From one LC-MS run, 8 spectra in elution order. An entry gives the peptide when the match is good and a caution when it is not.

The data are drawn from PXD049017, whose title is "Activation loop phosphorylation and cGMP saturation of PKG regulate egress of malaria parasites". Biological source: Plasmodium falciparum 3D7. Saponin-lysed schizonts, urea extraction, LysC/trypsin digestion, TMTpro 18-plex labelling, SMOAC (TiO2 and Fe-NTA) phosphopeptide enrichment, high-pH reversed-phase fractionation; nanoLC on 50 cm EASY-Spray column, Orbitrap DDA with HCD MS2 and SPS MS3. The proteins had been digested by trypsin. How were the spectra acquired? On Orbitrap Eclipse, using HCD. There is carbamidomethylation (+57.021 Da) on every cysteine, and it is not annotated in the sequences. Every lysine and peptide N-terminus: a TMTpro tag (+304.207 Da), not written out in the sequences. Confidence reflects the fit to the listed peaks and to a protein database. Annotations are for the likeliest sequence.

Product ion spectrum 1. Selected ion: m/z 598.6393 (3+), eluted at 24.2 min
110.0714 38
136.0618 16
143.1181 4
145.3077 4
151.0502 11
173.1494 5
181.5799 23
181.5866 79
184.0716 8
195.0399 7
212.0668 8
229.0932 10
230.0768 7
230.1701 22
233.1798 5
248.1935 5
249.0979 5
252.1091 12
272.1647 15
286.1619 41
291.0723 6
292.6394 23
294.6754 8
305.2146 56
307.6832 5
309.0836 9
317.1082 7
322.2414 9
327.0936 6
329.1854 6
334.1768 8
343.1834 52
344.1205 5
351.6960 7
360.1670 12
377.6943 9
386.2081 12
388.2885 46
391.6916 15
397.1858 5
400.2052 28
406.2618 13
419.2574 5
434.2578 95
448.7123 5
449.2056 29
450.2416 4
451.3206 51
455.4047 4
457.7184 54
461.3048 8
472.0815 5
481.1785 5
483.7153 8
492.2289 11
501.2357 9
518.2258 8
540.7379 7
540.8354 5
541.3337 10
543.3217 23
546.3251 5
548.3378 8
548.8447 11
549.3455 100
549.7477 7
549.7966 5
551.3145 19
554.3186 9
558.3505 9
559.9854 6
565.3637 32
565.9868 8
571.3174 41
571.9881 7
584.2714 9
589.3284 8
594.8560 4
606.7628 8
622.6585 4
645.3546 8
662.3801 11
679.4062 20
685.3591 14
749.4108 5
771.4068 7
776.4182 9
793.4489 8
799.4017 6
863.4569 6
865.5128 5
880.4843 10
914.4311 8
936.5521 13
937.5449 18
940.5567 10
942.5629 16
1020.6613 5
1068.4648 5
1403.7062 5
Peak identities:
ion	m/z
y1	451.3206
y2	565.3637
y3	679.4062
y4	793.4489
y5	880.4843
b1	434.2578
b2	571.3174
b2(2+)	286.1619
b3	685.3591
b3(2+)	343.1834
b4	799.4017
b4(2+)	400.2052
b5	914.4311
b5(2+)	457.7184
b6(2+)	501.2357
y2-NH3	548.3378
y3-NH3	662.3801
y4-NH3	776.4182
y5-NH3	863.4569
b3-H2O(2+)	334.1768
b4-NH3(2+)	391.6916
b5-H2O(2+)	448.7123
b5-NH3(2+)	449.2056
b6-H2O(2+)	492.2289
b7-NH3(2+)	549.7477
b8-NH3(2+)	606.7628
a1	406.2618
a2	543.3217
a4	771.4068
internal-NN	229.0932
internal-ND	230.0768
internal-HN	252.1091
internal-NDS	317.1082
internal-NND	344.1205
internal-HNND	481.1785
H immonium	110.0714
cleaved tag	305.2146
Best hit: EHNNDSNNNK, high, 99%
Mass error: +0.6 ppm
Protein match: Uncharacterized protein (PF3D7_0725100, Q8IBK0)
Protein positions: 560-569

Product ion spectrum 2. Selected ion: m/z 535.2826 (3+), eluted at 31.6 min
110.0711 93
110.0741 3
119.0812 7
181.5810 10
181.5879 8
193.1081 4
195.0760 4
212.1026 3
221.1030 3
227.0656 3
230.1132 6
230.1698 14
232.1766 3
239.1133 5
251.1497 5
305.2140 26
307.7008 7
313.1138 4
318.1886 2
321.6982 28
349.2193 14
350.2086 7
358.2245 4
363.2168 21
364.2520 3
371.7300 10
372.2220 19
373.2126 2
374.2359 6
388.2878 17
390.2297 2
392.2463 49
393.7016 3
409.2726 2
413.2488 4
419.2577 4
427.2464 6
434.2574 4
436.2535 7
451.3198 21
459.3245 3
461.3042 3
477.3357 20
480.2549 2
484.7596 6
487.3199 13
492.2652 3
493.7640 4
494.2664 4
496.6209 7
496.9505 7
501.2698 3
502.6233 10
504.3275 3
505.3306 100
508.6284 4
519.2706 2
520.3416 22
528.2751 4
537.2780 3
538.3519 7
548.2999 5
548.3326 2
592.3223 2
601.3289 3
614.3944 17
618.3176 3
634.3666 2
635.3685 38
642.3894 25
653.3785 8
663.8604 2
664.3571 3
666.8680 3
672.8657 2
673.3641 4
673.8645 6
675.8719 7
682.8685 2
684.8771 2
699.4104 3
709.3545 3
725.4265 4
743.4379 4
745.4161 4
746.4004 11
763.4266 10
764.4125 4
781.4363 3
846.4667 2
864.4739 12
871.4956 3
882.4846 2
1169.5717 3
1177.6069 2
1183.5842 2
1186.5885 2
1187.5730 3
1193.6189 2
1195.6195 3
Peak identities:
ion	m/z
y1	451.3198
y2	618.3176
b1	392.2463
b2	505.3306
b3	642.3894
b3(2+)	321.6982
b4	743.4379
b4(2+)	372.2220
b5	871.4956
b5(2+)	436.2535
b6(2+)	493.7640
y2-H3PO4	520.3416
y3-H3PO4	635.3685
y3-H3PO4(2+)	318.1886
y4-H3PO4	763.4266
y5-H3PO4	864.4739
y6-H3PO4(2+)	501.2698
b2-H2O	487.3199
b4-H2O	725.4265
b4-H2O(2+)	363.2168
b5-H2O(2+)	427.2464
b6-H2O(2+)	484.7596
b7-H3PO4(2+)	528.2751
a1	364.2520
a2	477.3357
a3	614.3944
precursor-H3PO4(3+)	502.6233
internal-TQ-H2O	212.1026
internal-HT-H2O	221.1030
internal-TQ	230.1132
internal-HT	239.1133
internal-LH	251.1497
internal-LHTQ	480.2549
H immonium	110.0711
cleaved tag	305.2140
b6(2+) isotope	494.2664
Best hit: SLHTQDS[Phospho]K, fairly high, 90% / SLHT[Phospho]QDSK, very low, 10%
Mass error: -0.3 ppm
Protein match: Uncharacterized protein (PF3D7_1336200, Q8IDW9)
Protein positions: 28-35

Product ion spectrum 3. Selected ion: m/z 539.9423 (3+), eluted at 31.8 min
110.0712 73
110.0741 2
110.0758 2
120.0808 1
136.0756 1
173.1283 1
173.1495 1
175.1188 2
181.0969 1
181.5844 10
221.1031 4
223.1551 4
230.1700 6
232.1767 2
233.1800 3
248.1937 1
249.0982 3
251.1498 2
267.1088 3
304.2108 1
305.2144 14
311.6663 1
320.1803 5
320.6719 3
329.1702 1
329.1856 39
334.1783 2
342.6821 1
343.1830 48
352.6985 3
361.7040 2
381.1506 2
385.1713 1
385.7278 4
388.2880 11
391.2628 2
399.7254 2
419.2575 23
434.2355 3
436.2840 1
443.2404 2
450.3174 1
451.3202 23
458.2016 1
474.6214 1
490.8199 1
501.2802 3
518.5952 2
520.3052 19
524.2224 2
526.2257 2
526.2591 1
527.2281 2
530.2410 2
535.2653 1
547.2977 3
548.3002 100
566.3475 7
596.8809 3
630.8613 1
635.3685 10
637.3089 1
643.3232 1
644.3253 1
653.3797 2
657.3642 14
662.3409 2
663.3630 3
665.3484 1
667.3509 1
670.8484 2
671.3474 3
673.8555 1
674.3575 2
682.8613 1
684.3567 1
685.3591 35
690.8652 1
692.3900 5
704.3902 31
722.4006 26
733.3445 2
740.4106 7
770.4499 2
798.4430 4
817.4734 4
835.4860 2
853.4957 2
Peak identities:
ion	m/z
y1	451.3202
y2	566.3475
y3	733.3445
b1	419.2575
b2	548.3002
b3	685.3591
b3(2+)	343.1830
b4	798.4430
b4(2+)	399.7254
b5(2+)	443.2404
y3-H3PO4	635.3685
y4-H3PO4	722.4006
y4-H3PO4(2+)	361.7040
y5-H3PO4	835.4860
b3-H2O	667.3509
b3-H2O(2+)	334.1783
b5-H2O(2+)	434.2355
b7-H3PO4(2+)	535.2653
a1	391.2628
a2	520.3052
a3	657.3642
a4	770.4499
internal-HI-CO	223.1551
internal-EH-H2O	249.0982
internal-HI	251.1498
internal-EH	267.1088
H immonium	110.0712
cleaved tag	305.2144
Best hit: NEHISS[Phospho]DK, low, 50% / NEHIS[Phospho]SDK, low, 45%
Protein match: Uncharacterized protein (PF3D7_0930800, C0H577)
Protein positions: 727-734

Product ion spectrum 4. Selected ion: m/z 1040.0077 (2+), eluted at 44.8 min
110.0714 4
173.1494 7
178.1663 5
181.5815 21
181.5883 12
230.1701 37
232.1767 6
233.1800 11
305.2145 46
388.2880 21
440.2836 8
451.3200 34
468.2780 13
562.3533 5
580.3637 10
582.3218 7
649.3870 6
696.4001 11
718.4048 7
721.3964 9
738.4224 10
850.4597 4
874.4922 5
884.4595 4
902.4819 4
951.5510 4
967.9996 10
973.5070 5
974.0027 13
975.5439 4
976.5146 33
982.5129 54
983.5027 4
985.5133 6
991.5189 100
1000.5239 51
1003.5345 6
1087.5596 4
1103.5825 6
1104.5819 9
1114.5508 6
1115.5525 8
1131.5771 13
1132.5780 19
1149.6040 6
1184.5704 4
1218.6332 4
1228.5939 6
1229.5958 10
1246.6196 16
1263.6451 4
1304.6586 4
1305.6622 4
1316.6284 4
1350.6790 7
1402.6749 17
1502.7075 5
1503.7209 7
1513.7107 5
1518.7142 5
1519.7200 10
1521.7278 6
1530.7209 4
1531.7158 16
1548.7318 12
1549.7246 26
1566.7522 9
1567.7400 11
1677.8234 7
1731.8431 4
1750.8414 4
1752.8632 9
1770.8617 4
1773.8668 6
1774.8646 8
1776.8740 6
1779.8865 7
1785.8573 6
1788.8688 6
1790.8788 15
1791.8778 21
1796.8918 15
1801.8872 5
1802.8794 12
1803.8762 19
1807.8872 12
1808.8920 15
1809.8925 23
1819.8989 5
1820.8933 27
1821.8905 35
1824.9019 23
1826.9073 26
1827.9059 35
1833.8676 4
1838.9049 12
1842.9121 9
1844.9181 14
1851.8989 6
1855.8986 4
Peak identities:
ion	m/z
y1	451.3200
y2	580.3637
b1	468.2780
b2	582.3218
b3	738.4224
b6	1131.5771
y2-H2O	562.3533
y3-H3PO4	649.3870
y5-H3PO4	850.4597
b3-NH3	721.3964
b4-NH3	884.4595
b5-NH3	985.5133
b6-NH3	1114.5508
b7-NH3	1228.5939
b10-H3PO4	1530.7209
a1	440.2836
a6	1103.5825
cleaved tag	305.2145
b6-NH3 isotope	1115.5525
Best hit: YNRYTENSS[Phospho]EK, medium, 70% / YNRYTENS[Phospho]SEK, very low, 20%
Protein match: Btz domain-containing protein (PF3D7_1415400, Q8ILU2)
Protein positions: 965-975

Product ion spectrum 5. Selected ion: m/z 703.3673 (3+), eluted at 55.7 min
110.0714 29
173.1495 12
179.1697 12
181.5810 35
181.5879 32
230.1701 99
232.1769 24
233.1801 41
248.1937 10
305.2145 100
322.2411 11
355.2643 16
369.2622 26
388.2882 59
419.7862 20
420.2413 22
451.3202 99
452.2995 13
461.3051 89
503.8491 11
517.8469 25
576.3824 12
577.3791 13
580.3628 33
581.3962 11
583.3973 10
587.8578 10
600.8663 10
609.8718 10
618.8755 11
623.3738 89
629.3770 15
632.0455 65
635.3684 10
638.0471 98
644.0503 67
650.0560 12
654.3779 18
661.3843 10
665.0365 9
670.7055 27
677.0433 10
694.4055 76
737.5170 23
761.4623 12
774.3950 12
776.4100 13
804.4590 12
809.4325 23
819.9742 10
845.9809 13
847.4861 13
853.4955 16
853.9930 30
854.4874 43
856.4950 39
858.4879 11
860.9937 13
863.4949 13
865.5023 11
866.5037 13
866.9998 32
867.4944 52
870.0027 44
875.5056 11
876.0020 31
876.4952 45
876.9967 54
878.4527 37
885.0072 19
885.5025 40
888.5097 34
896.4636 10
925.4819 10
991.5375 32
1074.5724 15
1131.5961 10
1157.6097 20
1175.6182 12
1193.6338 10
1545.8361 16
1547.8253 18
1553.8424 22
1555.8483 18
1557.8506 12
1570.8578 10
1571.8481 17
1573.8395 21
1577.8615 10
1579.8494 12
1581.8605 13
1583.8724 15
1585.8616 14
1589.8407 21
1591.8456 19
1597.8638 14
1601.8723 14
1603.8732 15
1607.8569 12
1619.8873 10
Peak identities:
ion	m/z
y1	451.3202
y2	580.3628
y3	694.4055
y4	809.4325
b1	737.5170
b1(2+)	369.2622
b2(2+)	419.7862
y5-H3PO4	878.4527
y6-H3PO4	991.5375
b3-H3PO4(2+)	461.3051
b4-H3PO4(2+)	517.8469
precursor-H3PO4(3+)	670.7055
cleaved tag	305.2145
Best hit: KTT[Phospho]LS[Phospho]DNEK, fairly high, 95%
Mass error: +0.7 ppm
Protein match: J domain-containing protein (PF3D7_1142100, Q8IHU4)
Protein positions: 527-535

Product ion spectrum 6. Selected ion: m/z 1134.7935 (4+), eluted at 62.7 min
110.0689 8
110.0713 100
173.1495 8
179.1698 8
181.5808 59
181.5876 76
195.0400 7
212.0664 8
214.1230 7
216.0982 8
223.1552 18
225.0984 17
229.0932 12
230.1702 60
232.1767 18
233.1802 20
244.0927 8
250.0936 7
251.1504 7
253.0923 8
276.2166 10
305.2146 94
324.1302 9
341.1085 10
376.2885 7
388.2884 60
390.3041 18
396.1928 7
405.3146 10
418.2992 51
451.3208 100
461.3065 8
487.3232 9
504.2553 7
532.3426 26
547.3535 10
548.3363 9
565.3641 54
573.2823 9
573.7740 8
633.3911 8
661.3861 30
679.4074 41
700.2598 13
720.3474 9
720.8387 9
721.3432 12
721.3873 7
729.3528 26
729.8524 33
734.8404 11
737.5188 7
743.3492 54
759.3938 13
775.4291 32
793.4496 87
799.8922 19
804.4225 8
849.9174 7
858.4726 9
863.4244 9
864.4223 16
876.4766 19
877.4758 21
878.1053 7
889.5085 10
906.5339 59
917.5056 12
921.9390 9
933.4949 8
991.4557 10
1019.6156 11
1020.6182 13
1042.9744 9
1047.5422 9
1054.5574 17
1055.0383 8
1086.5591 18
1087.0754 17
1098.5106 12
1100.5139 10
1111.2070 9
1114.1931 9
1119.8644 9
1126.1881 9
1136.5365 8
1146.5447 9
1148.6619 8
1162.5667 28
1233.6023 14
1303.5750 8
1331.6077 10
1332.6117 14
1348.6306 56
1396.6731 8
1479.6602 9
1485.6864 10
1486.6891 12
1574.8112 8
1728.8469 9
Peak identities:
ion	m/z
y1	451.3208
y2	565.3641
y3	679.4074
y4	793.4496
y5	906.5339
y6	1019.6156
y7	1148.6619
b1	418.2992
b2	532.3426
b3	661.3861
b4	775.4291
b5	876.4766
b6	933.4949
b7	1047.5422
b8	1162.5667
b9	1233.6023
b10	1348.6306
b11	1485.6864
b11(2+)	743.3492
b12(2+)	799.8922
b16(2+)	1042.9744
y2-H2O	547.3535
y2-NH3	548.3363
y5-NH3	889.5085
y11-NH3	1574.8112
y18-H2O(2+)	1396.6731
b5-H2O	858.4726
b10-NH3	1331.6077
b11-NH3(2+)	734.8404
a1	390.3041
a3	633.3911
internal-NT	216.0982
internal-HI-CO	223.1552
internal-DH-CO	225.0984
internal-NN	229.0932
internal-NE	244.0927
internal-HI	251.1504
internal-DH	253.0923
internal-ADH	324.1302
H immonium	110.0713
cleaved tag	305.2146
b5 isotope	877.4758
y6 isotope	1020.6182
b10-NH3 isotope	1332.6117
b11 isotope	1486.6891
Best hit: LNENTGNDADHIQNEDNKM[Oxidation]S[Phospho]SQNNEIINNNK, low, 55% / LNENTGNDADHIQNEDNKM[Oxidation]SS[Phospho]QNNEIINNNK, low, 45%
Protein match: Ubiquitin-like protein, putative (PF3D7_0922100, Q8I2T2)
Protein positions: 1235-1265

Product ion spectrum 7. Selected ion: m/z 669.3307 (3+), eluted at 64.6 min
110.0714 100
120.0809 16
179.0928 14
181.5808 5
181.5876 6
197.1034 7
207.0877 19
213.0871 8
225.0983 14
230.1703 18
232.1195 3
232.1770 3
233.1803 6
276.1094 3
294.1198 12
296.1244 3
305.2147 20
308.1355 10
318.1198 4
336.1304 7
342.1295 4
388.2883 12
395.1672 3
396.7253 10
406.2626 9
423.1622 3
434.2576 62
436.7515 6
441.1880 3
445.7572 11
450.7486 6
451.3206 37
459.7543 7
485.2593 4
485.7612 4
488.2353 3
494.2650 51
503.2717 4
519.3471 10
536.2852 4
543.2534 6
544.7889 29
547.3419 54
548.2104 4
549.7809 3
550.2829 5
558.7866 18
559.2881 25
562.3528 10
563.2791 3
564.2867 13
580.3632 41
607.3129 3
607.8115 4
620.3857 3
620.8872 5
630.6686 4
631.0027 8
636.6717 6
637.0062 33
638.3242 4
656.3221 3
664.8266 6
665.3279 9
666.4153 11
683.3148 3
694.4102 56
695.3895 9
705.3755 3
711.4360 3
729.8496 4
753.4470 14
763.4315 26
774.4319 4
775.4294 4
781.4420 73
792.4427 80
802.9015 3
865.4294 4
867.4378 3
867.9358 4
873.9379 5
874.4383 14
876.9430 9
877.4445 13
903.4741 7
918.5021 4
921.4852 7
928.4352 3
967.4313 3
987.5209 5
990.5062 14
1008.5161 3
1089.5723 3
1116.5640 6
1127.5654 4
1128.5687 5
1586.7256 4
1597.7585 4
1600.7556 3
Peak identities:
ion	m/z
y1	451.3206
y2	580.3632
y3	695.3895
y4	792.4427
y4(2+)	396.7253
y5	921.4852
b1	434.2576
b2	547.3419
b3	694.4102
b4	781.4420
b5	918.5021
b5(2+)	459.7543
b6(2+)	543.2534
y2-H2O	562.3528
y4-H2O	774.4319
y5-H2O	903.4741
y6-H3PO4	990.5062
y7-H3PO4	1127.5654
y7-H3PO4(2+)	564.2867
b4-H2O	763.4315
b5-H2O(2+)	450.7486
b6-H3PO4	987.5209
b6-H3PO4(2+)	494.2650
b7-H3PO4	1116.5640
b7-H3PO4(2+)	558.7866
b8-H3PO4(2+)	607.3129
b9-H3PO4(2+)	664.8266
a1	406.2626
a2	519.3471
a3	666.4153
a4	753.4470
precursor-H3PO4(3+)	636.6717
internal-SH-CO	197.1034
internal-SH-H2O	207.0877
internal-PD	213.0871
internal-SH	225.0983
internal-EPD	342.1295
H immonium	110.0714
F immonium	120.0809
cleaved tag	305.2147
b7-H3PO4(2+) isotope	559.2881
b8-H3PO4(2+) isotope	607.8115
b9-H3PO4(2+) isotope	665.3279
y7-H3PO4 isotope	1128.5687
Best hit: EIFSHS[Phospho]EPDEK, high, 99%
Mass error: +0.6 ppm
Protein match: RecQ mediated genome instability protein 1 OB-fold domain-containing protein (PF3D7_1015400, Q8IJP1)
Protein positions: 107-117

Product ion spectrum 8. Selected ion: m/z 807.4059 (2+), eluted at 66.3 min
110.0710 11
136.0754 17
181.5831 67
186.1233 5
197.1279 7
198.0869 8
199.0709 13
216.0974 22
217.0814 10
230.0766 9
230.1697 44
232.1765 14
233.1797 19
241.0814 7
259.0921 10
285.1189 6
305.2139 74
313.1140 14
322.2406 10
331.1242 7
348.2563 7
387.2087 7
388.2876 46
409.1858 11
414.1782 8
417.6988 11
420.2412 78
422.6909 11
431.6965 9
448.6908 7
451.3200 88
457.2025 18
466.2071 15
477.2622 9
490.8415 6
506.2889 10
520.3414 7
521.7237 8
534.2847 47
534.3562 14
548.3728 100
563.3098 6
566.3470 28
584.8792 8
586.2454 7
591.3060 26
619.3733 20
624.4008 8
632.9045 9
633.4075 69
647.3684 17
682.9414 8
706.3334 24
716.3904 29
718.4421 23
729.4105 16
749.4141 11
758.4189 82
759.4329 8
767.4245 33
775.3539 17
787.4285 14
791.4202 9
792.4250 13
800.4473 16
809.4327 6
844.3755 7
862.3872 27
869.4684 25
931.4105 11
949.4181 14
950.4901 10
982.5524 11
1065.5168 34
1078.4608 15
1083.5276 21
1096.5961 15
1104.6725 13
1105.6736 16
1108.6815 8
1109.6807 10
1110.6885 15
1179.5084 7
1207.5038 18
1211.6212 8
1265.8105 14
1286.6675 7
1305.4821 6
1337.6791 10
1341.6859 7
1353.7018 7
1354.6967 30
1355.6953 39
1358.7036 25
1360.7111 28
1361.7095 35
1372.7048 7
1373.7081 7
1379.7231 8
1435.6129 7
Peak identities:
ion	m/z
y1	451.3200
y2	566.3470
y3	729.4105
y4	800.4473
b1	420.2412
b2	534.2847
b3	647.3684
y5-H3PO4	869.4684
y6-H3PO4	982.5524
y7-H3PO4	1096.5961
b4-H3PO4	716.3904
b5-H3PO4	787.4285
b6-H3PO4	950.4901
b7-H3PO4	1065.5168
a2	506.2889
a3	619.3733
precursor-H3PO4(2+)	758.4189
Y immonium	136.0754
cleaved tag	305.2139
Best hit: DNIS[Phospho]AYDK, high, 98%
Mass error: -1.4 ppm
Protein match: Sentrin-specific protease 1 (PF3D7_1233900, Q8I583)
Protein positions: 195-202